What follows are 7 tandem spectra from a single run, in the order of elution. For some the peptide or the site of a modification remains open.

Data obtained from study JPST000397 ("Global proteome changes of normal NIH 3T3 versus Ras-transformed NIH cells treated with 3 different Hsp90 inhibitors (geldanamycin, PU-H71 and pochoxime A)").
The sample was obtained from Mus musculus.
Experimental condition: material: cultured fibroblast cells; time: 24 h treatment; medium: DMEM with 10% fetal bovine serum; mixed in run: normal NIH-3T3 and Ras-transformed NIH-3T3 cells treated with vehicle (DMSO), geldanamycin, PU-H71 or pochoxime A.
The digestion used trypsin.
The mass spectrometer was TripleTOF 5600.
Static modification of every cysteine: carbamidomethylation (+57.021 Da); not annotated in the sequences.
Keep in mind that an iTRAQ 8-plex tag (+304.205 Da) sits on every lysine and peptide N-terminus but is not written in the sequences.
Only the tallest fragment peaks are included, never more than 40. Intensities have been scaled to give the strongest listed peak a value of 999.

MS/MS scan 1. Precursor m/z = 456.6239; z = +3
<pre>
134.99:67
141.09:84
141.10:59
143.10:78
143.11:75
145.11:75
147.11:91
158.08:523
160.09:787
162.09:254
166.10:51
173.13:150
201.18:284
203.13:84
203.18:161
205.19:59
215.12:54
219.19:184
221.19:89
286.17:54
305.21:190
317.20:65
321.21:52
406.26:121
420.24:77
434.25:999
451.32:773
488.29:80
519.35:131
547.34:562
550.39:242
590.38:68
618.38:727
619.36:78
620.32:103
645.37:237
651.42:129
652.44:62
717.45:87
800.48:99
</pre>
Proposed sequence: EIAVTVK - 99%
Mass error: -10.7 ppm
Backbone bonds with an ion: 6 of 6
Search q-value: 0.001
Order not shown by the fragments: none
Fragment ions: y1 451.32 | y2 550.39 | y3 651.42 | b1 434.25 | b2 547.34 | b3 618.38 | b4 717.45 | b5-H2O 800.48 | a1 406.26 | a2 519.35 | a3 590.38 | whole tag 305.21

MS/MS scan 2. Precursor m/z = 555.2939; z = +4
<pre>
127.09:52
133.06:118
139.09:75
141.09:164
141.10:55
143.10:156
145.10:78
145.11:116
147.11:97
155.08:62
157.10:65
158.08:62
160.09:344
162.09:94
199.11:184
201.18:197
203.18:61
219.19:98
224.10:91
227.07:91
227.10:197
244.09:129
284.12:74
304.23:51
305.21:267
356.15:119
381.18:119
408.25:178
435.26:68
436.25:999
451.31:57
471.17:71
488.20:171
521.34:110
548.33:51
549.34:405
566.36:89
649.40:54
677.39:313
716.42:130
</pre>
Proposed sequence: MLQPSGPPADKPEEN - 90%
Mass error: -4.3 ppm
Backbone bonds with an ion: 5 of 14
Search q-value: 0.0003
Order not shown by the fragments: P4-K11, P12-E14
Fragment ions: y1 133.06 | y4 488.20 | b1 436.25 | b2 549.34 | b3 677.39 | y2-H2O 244.09 | y4-NH3 471.17 | a1 408.25 | a2 521.34 | a3 649.40 | GP-CO internal 127.09 | GP internal 155.08 | PE-CO internal 199.11 | PE internal 227.10 | PAD internal 284.12 | PEE internal 356.15 | PPAD internal 381.18 | DK internal 548.33 | PADK internal 716.42 | whole tag 305.21

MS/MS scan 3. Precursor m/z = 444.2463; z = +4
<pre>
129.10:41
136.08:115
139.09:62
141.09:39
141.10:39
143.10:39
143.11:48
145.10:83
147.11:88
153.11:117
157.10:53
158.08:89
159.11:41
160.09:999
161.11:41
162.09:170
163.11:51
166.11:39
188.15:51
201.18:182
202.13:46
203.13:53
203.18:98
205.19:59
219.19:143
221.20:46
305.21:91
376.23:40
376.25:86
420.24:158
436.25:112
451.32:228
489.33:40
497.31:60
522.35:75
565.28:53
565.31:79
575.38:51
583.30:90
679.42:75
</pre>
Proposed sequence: MELQEM(+15.99)QLK - 45%; else M(+15.99)ELQEMQLK - 5%
Fragment ions (best match): y1 451.32 | b1 436.25 | b2 565.31 | whole tag 305.21

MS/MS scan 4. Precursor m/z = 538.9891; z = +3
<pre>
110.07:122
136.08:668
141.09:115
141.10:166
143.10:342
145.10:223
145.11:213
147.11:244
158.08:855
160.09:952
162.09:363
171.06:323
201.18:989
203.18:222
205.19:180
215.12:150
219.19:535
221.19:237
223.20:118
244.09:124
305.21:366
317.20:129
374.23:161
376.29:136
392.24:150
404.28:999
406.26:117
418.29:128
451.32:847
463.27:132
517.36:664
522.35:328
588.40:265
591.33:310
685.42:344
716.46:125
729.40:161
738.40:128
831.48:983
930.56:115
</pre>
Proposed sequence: VLAQDVYAK - 99%
Mass error: -9.1 ppm
Backbone bonds with an ion: 8 of 8
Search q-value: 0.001
Order not shown by the fragments: none
Fragment ions: y1 451.32 | y2 522.35 | y3 685.42 | b1 404.28 | b2 517.36 | b3 588.40 | b4 716.46 | b5 831.48 | b6 930.56 | Y immonium 136.08

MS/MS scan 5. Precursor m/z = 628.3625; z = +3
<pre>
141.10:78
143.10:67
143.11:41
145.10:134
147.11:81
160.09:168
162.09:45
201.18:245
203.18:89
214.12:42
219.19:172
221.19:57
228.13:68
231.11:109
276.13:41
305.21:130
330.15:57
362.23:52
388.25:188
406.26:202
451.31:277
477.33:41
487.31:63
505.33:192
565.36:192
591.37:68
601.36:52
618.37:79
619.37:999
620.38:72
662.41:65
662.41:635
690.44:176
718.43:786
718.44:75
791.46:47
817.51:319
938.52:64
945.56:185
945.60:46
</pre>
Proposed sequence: TVNVVQFEPNK - 99%
Mass error: -6.2 ppm
Backbone bonds with an ion: 9 of 10
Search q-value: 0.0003
Order not shown by the fragments: F7-E8
Fragment ions: y1 451.31 | y2 565.36 | y3 662.41 | y5 938.52 | b1 406.26 | b2 505.33 | b3 619.37 | b4 718.44 | b5 817.51 | b6 945.56 | b2-H2O 487.31 | b3-H2O 601.36 | a2 477.33 | a3 591.37 | a4 690.44 | VN internal 214.12 | VQ internal 228.13 | QF internal 276.13 | whole tag 305.21

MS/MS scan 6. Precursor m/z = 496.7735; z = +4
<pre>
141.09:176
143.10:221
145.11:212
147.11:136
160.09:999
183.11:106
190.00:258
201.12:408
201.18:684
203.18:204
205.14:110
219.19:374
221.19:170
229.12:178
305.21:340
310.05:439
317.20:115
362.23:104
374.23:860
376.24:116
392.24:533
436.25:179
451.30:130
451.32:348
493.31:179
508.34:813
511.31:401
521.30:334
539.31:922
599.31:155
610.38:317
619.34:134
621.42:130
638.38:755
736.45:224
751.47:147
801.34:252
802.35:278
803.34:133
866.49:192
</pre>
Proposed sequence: AENLQLLTENELHR - 40%
Fragment ions: b1 376.24 | b3 619.34 | whole tag 305.21

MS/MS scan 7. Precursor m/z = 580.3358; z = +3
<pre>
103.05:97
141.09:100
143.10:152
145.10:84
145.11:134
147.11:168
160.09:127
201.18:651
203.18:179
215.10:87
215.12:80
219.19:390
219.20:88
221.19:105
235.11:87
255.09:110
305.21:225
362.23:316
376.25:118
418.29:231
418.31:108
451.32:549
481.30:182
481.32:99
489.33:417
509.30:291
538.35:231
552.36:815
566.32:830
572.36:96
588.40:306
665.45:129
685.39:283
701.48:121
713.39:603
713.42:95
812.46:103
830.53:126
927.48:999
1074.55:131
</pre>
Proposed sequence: GFGFVDFITK - 99%
Mass error: -3.4 ppm
Backbone bonds with an ion: 9 of 9
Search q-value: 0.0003
Order not shown by the fragments: none
Fragment ions: y1 451.32 | y2 552.36 | y3 665.45 | b1 362.23 | b2 509.30 | b3 566.32 | b4 713.39 | b5 812.46 | b6 927.48 | b7 1074.55 | a4 685.39 | VD internal 215.10 | whole tag 305.21